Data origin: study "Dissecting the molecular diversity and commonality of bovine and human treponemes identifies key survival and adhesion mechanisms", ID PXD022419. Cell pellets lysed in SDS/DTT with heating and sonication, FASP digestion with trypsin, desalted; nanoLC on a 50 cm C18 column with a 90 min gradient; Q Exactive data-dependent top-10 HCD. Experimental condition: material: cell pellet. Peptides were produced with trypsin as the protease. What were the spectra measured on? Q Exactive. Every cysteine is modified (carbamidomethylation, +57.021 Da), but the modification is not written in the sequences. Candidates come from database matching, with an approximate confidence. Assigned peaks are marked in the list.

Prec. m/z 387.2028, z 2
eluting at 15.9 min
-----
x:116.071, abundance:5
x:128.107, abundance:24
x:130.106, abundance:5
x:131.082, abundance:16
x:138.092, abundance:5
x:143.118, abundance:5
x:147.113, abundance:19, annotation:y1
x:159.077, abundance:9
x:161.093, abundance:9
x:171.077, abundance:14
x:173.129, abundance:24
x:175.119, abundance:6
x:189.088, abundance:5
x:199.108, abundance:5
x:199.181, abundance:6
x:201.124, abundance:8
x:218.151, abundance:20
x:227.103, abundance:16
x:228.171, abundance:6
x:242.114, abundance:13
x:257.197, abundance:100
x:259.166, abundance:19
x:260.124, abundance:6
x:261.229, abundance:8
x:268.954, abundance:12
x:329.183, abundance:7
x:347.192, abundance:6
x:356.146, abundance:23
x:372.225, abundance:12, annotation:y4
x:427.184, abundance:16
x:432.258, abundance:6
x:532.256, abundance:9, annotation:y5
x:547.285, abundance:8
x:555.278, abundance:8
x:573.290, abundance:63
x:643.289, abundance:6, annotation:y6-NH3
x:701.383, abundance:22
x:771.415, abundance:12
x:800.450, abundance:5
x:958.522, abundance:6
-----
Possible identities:
- LQCPAGK (90%)
Molecular formula: C32H56N10O10S; Calculated monoisotopic mass: 772.3902 Da; Precursor error: +1.1 ppm; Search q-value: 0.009; Observed mass: 772.391 Da
Probable second peptide in the scan: VTSAVKPEEAK [z=3] - b2 201.124, y2 218.151, y3 347.192, y5 573.290, y6 701.383, y7 800.450, y9 958.522